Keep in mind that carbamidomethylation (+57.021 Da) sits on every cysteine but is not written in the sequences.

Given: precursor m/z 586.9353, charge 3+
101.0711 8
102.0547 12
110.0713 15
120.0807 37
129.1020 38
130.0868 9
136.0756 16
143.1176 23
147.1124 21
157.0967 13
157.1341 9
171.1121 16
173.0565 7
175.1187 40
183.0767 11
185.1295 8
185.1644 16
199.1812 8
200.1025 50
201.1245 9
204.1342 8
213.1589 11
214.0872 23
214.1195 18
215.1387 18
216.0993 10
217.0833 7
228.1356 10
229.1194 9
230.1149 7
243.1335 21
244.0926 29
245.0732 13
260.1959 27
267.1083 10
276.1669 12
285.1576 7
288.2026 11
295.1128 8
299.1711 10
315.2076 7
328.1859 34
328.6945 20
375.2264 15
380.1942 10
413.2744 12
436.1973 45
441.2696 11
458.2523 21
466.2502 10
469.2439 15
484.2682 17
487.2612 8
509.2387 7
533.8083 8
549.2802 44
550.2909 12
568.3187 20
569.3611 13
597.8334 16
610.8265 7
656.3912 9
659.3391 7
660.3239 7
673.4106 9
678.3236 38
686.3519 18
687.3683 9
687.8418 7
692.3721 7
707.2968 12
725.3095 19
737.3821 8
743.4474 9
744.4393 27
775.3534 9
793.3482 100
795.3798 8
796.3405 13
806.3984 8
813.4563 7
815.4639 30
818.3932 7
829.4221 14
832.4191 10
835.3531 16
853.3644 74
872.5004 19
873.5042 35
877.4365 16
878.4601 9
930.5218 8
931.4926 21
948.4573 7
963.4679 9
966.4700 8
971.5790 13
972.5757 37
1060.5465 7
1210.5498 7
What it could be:
  EHLETDAGLDEICTR - high, 99%
PTMs: only the fixed ones
Elemental formula: C71H115N21O29S
Error: -2.8 ppm
Explained intensity: 30%
Backbone bonds with an ion: 12 of 14
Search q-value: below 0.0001
Annotated peaks: 175.1187: y1 | 276.1669: y2 | 436.1973: y3 | 549.2802: y4 | 678.3236: y5 | 793.3482: y6 | 963.4679: y8 | 267.1083: b2 | 380.1942: b3 | 509.2387: b4 | 725.3095: b6 | 796.3405: b7 | 853.3644: b8 | 707.2968: b6-H2O | 835.3531: b8-H2O | 102.0547: a1 | 244.0926: internal DAG | 110.0713: imm(H)

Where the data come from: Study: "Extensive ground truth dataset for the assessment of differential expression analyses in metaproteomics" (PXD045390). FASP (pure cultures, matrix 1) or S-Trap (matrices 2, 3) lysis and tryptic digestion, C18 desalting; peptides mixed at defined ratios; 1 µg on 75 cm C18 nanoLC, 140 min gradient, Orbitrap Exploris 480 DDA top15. Proteolytic enzyme: trypsin. The spectra come from Orbitrap Exploris 480, and fragmentation was by HCD.